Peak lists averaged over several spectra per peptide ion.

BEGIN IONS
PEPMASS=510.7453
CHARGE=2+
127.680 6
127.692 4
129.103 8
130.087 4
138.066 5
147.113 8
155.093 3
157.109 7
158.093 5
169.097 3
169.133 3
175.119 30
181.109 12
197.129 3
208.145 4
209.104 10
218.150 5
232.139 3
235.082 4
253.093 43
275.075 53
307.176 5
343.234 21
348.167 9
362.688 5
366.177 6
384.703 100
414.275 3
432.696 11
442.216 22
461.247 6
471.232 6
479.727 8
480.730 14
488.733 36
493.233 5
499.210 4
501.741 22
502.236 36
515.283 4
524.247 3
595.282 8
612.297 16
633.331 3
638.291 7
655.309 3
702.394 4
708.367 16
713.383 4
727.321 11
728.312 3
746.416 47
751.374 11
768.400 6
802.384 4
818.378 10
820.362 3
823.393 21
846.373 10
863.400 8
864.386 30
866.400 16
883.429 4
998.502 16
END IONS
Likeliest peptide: HDIATGATGR and a sodium ion in place of a proton (+21.982 Da), position not fixed by the fragments
Confidence: 0.99
Protein: Anaerobic glycerol-3-phosphate dehydrogenase subunit A (glpA, P0A9C0)
Taxon: Escherichia coli
Peaks accounted for: b2 at 275.075, y8 at 746.416, prec-17^2 at 502.236, y1 at 175.119, y9^2 at 442.216, prec-18^2 at 501.741, y9-17 at 866.400, b9 at 846.373, a9 at 818.378, y1-18 at 157.109, y5 at 461.247, y1-17 at 158.093, y9 at 883.429, y7 at 633.331, y2 at 232.139

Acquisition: Sample source (organism): Escherichia coli. Fragmentation: HCD.